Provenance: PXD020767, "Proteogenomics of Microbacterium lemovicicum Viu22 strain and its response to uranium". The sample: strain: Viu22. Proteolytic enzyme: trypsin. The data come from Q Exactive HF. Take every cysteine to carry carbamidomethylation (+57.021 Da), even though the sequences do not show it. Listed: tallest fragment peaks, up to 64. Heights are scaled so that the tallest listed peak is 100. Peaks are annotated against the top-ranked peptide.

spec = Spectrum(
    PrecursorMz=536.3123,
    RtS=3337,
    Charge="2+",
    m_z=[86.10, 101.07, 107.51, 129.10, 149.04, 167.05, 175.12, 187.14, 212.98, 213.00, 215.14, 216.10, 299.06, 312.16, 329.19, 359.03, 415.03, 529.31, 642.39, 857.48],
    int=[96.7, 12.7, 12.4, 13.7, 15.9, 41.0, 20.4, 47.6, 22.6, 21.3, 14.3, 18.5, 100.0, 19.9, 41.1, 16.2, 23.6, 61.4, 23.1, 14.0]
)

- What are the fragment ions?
  y1 175.12
y3 329.19
y5 529.31
y6 642.39
y8 857.48
b2 215.14
y3-NH3 312.16
a2 187.14
int(SQ) 216.10
immonium L/I 86.10
immonium Q 101.07

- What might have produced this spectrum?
  LTSQISLPGR
Confidence: secure, 99%

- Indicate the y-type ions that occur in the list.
  y1, y3, y5, y6 and y8.

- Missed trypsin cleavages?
  No.